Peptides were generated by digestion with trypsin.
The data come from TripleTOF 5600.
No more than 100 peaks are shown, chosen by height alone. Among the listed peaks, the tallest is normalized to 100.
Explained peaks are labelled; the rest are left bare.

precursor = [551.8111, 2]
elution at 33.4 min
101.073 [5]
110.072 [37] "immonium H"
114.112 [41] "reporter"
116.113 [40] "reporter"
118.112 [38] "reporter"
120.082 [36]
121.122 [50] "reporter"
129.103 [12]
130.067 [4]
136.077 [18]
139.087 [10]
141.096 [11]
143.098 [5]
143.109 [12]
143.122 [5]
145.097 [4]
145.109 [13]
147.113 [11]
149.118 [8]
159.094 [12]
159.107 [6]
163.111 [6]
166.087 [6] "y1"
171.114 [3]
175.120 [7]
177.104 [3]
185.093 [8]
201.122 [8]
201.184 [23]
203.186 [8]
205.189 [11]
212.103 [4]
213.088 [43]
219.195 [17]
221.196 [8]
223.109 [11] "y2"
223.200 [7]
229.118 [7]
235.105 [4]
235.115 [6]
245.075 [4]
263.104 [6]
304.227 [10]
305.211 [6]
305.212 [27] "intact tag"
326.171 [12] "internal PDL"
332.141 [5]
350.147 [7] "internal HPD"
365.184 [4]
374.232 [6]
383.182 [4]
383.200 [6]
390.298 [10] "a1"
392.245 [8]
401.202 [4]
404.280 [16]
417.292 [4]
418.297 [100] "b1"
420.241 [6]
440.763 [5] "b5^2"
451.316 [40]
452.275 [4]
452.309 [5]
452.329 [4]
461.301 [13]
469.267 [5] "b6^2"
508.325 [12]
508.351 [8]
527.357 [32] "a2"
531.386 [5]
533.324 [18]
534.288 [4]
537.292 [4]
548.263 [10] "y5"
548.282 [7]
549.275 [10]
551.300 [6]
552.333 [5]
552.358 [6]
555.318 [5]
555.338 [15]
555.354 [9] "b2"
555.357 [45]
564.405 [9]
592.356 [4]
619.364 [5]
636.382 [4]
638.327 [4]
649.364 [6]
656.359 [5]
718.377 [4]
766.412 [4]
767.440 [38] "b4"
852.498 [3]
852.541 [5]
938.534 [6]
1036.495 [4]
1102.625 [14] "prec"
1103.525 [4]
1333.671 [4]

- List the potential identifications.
  (itraq8)-LHPDLGF
Reliability: 0.95
Could also be: -

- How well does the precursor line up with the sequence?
  Calc. m/z 551.8136, error -4.4 ppm.